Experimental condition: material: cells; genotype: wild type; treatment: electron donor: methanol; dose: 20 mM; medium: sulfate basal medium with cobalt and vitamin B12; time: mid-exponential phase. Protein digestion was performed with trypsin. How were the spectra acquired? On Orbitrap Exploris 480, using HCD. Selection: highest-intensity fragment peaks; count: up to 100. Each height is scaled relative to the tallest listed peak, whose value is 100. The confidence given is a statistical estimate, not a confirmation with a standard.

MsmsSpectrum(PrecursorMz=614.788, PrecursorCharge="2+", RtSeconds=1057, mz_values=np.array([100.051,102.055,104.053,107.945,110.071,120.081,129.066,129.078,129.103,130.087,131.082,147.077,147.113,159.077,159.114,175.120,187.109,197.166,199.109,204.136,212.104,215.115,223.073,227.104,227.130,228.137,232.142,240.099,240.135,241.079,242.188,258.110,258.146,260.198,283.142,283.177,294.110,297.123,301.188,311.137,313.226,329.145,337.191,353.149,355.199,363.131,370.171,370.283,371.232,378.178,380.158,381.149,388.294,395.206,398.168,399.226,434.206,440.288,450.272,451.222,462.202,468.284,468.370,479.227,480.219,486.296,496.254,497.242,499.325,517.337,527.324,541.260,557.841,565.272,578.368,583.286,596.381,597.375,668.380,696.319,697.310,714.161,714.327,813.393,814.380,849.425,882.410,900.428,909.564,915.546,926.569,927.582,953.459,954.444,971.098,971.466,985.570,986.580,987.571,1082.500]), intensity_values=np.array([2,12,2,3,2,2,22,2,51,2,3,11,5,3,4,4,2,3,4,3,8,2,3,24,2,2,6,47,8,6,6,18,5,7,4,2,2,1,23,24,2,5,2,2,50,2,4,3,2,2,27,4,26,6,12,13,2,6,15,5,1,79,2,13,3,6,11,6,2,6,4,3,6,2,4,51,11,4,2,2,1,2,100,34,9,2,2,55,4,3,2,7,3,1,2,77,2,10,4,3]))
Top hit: EQASVMSTYGR
Confidence in the match: confident
Modifications: none
Chemical formula: C50H81N15O19S
Share of listed intensity explained: 50%
Bond coverage: 9 of 10
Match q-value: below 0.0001
Protein match: Acetylornithine aminotransferase (argD, A0A4P6HPV3)
Fragment ions: 102.055 is a1 | 104.053 is M immonium | 131.082 is internal-AS-CO | 159.077 is internal-AS | 159.114 is internal-SV-CO | 175.120 is y1 | 187.109 is internal-SV | 215.115 is y2-NH3 | 232.142 is y2 | 240.099 is b2-H2O | 240.135 is internal-ASV-H2O | 258.110 is b2 | 258.146 is internal-ASV | 283.142 is y5-H2O 2+ | 311.137 is b3-H2O | 329.145 is b3 | 378.178 is y3-NH3 | 395.206 is y3 | 398.168 is b4-H2O | 479.227 is y4-NH3 | 496.254 is y4 | 497.242 is b5-H2O | 541.260 is y10-H2O 2+ | 565.272 is y5-H2O | 583.286 is y5 | 696.319 is y6-H2O | 714.327 is y6 | 813.393 is y7 | 882.410 is y8-H2O | 900.428 is y8 | 953.459 is y9-H2O | 954.444 is y9-NH3 | 971.466 is y9 | 1082.500 is y10-NH3
Another precursor seems to contribute: LKAGQTLTIPGK (2+, m/z 613.88): 147.113 is y1 | 204.136 is y2 | 242.188 is b2 | 301.188 is y3 | 313.226 is b3 | 926.569 is b9 | 985.570 is y10